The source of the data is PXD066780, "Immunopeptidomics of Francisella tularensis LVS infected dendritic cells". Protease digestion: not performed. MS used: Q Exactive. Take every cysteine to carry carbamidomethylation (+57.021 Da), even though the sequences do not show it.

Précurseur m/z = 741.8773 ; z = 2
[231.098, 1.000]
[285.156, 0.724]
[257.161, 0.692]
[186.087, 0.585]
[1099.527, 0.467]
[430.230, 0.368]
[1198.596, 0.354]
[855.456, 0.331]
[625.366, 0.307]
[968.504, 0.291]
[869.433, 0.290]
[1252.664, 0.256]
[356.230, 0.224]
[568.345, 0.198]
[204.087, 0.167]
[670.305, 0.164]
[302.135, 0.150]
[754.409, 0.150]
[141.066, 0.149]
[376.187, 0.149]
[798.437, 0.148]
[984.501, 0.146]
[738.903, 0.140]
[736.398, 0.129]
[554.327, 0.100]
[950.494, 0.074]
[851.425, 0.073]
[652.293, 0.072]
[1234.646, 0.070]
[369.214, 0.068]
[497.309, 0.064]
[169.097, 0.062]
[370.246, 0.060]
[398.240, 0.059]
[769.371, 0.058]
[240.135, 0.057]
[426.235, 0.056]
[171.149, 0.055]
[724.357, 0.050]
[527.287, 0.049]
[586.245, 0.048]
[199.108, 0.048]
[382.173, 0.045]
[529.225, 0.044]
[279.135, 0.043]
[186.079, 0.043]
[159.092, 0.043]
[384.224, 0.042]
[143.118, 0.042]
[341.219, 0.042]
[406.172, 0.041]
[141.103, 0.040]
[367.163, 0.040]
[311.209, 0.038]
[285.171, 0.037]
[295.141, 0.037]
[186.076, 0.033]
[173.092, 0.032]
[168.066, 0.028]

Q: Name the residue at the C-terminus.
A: It is aspartate (D).

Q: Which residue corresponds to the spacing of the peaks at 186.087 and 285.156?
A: gap=99.069; residue=valine (V); residue mass=99.068

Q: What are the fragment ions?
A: y2 +PD 231.098 | y3 +A 302.135 | y4 +K 430.230 | y8 798.437 | y9 +G 855.456 | y10 +E 984.501 | y11 +D 1099.527 | y12 +V 1198.596 | b3 +GGA 186.087 | b4 +V 285.156 | b5 +V 384.224 | b14 1252.664 | b14-H2O 1234.646 | a4 257.161 | a5 356.230 | int(AP-CO) 141.103 | int(AP) 169.097 | int(PT) 199.108 | int(PTGI) 369.214 | int(GIKA) 370.246 | int(PTGIK) 497.309 | int(PTGIKA) 568.345

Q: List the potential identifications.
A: GGAVVDEGPTGIKAPD (secure)

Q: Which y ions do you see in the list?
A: y2, y3, y4, y8, y9, y10, y11 and y12.

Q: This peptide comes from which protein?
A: Monocarboxylate transporter 4 (Slc16a3, P57787, Mus musculus), residues 2 to 17.

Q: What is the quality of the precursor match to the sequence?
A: The computed m/z is 741.8754; the error is therefore +2.6 ppm.

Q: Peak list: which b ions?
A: b3, b4, b5 and b14.